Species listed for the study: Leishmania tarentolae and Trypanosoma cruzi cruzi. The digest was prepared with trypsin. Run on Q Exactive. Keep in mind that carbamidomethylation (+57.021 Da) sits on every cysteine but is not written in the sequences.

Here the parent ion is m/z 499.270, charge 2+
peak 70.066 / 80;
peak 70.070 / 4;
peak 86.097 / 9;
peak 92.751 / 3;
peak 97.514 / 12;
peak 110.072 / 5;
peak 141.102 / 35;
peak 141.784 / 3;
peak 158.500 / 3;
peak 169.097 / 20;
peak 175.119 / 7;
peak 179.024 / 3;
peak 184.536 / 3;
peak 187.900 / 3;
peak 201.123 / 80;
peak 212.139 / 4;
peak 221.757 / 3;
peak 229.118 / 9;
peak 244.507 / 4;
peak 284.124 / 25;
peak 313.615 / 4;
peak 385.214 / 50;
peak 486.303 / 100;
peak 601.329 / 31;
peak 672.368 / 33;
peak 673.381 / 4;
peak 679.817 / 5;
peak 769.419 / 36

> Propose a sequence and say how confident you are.
DLPADPITR [99%]

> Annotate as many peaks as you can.
175.119: y1, 486.303: y4, 601.329: y5, 672.368: y6, 769.419: y7, 385.214: y7^2, 229.118: b2, 201.123: a2, 141.102: int(PA-28), 169.097: int(PA), 284.124: int(PAD), 70.066: imm P, 86.097: imm L/I

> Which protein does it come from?
Ribosomal protein S8 (LtaPh_1808100, A0A640KDX6, Leishmania tarentolae), residues 122 to 130; it is shared, with other genes numbering 4.

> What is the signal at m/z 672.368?
The signal at m/z 672.368 is annotated y6: the last 6 residues (ADPITR), charge 1+.

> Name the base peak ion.
m/z 486.303: y4, the last 4 residues (PITR), charge 1+.